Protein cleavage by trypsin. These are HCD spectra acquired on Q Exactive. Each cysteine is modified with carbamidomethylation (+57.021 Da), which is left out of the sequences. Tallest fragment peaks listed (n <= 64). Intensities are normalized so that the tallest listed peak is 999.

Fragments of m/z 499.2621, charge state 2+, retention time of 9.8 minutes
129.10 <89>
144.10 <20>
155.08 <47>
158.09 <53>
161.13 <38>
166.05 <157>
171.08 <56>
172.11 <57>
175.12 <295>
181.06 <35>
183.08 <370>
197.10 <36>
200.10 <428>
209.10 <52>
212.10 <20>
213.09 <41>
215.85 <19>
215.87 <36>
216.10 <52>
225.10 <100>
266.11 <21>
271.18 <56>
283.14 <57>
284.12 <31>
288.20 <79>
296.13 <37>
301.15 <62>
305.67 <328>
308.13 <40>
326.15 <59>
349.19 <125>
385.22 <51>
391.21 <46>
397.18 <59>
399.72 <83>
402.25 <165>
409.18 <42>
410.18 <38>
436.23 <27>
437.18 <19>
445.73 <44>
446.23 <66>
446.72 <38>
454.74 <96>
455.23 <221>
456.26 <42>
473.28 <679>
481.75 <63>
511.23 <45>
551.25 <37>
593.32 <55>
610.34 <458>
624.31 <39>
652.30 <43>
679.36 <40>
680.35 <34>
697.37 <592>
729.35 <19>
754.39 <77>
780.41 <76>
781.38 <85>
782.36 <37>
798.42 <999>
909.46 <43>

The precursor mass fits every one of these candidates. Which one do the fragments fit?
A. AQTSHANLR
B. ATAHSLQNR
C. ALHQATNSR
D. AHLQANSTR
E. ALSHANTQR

A fits best. b and y ions matched: 12 for A, 2 for B, 1 for C, 2 for D and 1 for E.

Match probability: 0.99
Fragment matches:
mz,ion
798.42,y7
473.28,y4
697.37,y6
610.34,y5
200.10,b2
183.08,b2-NH3
305.67,y5^2
175.12,y1
455.23,y8-NH3^2
402.25,y3
349.19,y6^2
225.10,int(SH)
454.74,y8-H2O^2
399.72,y7^2
288.20,y2
780.41,y7-H2O
301.15,b3
397.18,int(TSHA)
326.15,int(TSH)
172.11,a2
283.14,b3-H2O
271.18,y2-NH3
593.32,y5-NH3
158.09,y1-NH3
209.10,int(HA)
385.22,y3-NH3
456.26,y4-NH3
679.36,y6-H2O
308.13,int(TSH-H2O)
410.18,int(SHAN)
296.13,int(SHA)
197.10,int(SH-CO)
680.35,y6-NH3
284.12,b3-NH3
436.23,int(HANL)